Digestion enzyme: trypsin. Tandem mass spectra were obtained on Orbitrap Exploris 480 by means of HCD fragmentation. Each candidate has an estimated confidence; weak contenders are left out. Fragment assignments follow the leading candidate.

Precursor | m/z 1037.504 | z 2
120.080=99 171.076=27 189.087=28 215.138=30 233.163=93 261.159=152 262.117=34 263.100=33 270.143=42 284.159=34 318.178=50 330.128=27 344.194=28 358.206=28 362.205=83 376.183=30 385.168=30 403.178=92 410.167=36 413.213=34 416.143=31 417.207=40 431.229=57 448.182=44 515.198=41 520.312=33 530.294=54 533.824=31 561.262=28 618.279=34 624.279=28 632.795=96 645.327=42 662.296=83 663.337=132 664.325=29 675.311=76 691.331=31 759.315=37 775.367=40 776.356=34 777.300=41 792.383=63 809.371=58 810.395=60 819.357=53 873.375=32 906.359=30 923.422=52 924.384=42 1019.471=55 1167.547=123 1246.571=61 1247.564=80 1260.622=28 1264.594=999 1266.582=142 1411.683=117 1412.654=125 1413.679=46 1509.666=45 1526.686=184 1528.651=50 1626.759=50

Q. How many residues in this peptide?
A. The peptide has 18 residues.

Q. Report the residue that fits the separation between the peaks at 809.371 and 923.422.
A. Gap 114.051: asparagine (N), residue mass 114.043.

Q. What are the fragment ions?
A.
immonium F	120.080
internal TS-H2O	171.076
internal TS	189.087
internal LT	215.138
a2	233.163
b2	261.159
internal FN	262.117
internal DF	263.100
y3	318.178
b3-H2O	344.194
b3	362.205
b4-H2O	431.229
b5-H2O	530.294
y5	561.262
y11-NH3^2	624.279
y11^2	632.795
b6-H2O	645.327
b6	663.337
b7-H2O	792.383
y7	809.371
b7	810.395
y8	923.422
y10	1167.547
y11-H2O	1246.571
y11-NH3	1247.564
y11	1264.594
y12	1411.683
y13-NH3	1509.666
y13	1526.686

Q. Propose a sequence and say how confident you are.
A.
  FLTSVDFPPFNFTDQNGK, confident, 99%

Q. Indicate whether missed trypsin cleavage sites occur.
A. Missed sites: 0.

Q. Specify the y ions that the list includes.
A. y3, y5, y7, y8, y10, y11, y12 and y13.